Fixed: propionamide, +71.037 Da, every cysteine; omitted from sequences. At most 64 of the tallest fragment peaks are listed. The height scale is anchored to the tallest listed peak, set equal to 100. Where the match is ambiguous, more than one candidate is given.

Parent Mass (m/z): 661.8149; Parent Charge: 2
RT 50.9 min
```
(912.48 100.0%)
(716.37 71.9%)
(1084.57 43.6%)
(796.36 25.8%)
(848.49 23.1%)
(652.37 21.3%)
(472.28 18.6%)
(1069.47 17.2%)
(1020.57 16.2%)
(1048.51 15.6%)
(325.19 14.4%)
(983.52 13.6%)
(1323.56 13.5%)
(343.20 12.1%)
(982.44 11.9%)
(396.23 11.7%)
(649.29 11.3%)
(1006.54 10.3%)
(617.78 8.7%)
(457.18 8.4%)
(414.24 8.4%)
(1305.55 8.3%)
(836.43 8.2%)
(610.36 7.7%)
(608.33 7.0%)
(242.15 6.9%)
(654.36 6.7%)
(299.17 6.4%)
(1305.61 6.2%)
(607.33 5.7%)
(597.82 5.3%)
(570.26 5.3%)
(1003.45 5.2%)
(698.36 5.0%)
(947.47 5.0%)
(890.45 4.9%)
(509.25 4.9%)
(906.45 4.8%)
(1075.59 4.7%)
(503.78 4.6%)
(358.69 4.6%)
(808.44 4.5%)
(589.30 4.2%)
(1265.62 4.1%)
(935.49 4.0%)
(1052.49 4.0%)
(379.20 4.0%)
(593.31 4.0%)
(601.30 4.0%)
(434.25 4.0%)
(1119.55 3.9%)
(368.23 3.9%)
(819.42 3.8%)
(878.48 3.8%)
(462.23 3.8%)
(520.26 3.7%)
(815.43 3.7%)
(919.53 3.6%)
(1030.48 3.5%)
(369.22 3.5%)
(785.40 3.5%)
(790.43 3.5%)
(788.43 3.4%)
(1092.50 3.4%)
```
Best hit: GPVSWFSSDGQR
P(correct): 0.90
Other candidates: none close
Mods: none
Molecular formula: C58H83N17O19
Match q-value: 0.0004
Protein: RUN domain-containing protein 3A (RUNDC3A, Q59EK9)
Species: Homo sapiens
Order taken from the database: G1-V3, S7-R12
Fragment ions: y7+ (796.36), y9+ (1069.47), y8+ (982.44), y6+ (649.29), b5-H2O+ (509.25)

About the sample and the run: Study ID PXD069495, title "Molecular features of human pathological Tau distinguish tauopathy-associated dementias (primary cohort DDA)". Taxon: Homo sapiens. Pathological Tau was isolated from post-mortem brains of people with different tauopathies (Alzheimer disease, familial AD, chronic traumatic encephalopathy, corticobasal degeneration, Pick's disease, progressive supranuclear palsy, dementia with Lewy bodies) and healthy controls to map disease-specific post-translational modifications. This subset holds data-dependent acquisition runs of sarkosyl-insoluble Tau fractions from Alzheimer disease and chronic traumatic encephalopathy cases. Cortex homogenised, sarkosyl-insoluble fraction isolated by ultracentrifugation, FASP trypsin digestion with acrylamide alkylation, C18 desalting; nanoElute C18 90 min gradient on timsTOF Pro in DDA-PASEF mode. Experimental condition: material: cerebral cortex; clinical group: Alzheimer disease; extract: sarkosyl-insoluble fraction. The protein sample was treated with trypsin for digestion. MS instrument: timsTOF Pro.